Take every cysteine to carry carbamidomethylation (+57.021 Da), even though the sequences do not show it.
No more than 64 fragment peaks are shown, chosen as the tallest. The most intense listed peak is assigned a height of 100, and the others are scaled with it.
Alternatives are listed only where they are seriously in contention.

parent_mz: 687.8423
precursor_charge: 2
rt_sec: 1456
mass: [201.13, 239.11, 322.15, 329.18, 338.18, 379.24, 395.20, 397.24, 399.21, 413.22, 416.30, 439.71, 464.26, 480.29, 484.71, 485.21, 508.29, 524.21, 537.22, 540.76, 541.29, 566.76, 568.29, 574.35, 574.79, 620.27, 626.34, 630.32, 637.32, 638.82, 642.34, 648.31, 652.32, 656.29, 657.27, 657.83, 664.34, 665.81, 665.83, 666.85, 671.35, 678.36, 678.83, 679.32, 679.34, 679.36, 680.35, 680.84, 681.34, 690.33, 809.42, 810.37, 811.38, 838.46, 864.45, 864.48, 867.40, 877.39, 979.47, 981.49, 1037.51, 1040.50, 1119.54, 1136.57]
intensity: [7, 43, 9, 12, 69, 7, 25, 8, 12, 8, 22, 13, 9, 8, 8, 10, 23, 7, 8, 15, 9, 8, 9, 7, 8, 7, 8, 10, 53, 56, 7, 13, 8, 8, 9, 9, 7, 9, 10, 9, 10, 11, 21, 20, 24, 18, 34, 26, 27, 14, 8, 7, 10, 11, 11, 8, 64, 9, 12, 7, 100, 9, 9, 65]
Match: THVGIGENCFIK
Match probability: 99%
Modified residues: only the fixed ones; Share of listed intensity explained: 50%; Cleavages seen: 8 of 11; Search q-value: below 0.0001; Neutral mass: 1373.670 Da; Residues the ladder does not order: N8-C9, F10-K12
Ions assigned: 239.11 -> b2 | 338.18 -> b3 | 395.20 -> b4 | 480.29 -> a5 | 484.71 -> b9++ | 485.21 -> b9++ M+1 | 508.29 -> b5 | 637.32 -> y11++ | 678.83 -> prec-H2O++ | 679.34 -> prec-NH3++ | 681.34 -> y5 | 810.37 -> y6 | 867.40 -> y7 | 1037.51 -> y9 | 1119.54 -> y10-NH3 | 1136.57 -> y10

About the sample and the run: Taxon: Flavobacterium sp. F52. Sample details: strain: DSM2064 (UW101); material: whole cells; medium: minimal A medium with glucose. Digestion of the proteins employed trypsin. Instrument for these spectra: Orbitrap Fusion.